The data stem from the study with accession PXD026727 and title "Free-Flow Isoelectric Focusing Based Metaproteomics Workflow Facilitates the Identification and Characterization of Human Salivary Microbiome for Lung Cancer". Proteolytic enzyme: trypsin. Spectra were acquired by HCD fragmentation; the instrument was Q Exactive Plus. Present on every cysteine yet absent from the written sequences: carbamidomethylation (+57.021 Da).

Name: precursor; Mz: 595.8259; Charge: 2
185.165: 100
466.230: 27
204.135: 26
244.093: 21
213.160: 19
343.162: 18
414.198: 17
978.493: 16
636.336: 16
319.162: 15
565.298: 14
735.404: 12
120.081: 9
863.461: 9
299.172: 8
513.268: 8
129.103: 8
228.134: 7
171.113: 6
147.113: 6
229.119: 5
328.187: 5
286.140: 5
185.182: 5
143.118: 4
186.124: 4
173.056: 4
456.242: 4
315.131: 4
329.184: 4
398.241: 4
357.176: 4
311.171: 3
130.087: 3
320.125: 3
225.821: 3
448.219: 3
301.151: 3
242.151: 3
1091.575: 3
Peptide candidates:
1) VLDGAVAVFDGK (confidence 99%)
Chemical formula: C54H87N13O17; Theoretical neutral mass: 1189.6343 Da; Mass error: +2.5 ppm; Explained intensity: 89%; Order not fixed by the main ion series: G4-A5
Labelled peaks: 147.11 y1 | 204.14 y2 | 319.16 y3 | 466.23 y4 | 565.30 y5 | 636.34 y6 | 735.40 y7 | 863.46 y9 | 978.49 y10 | 1091.58 y11 | 213.16 b2 | 328.19 b3 | 456.24 b5 | 129.10 y1-H2O | 130.09 y1-NH3 | 186.12 y2-H2O | 301.15 y3-H2O | 448.22 y4-H2O | 185.17 a2 | 143.12 internal AV-CO | 171.11 internal AV | 173.06 internal DG | 228.13 internal GAV | 229.12 internal LD | 242.15 internal AVA | 244.09 internal DGA | 286.14 internal LDG | 299.17 internal GAVA | 320.13 internal FDG | 343.16 internal DGAV | 357.18 internal LDGA | 120.08 F immonium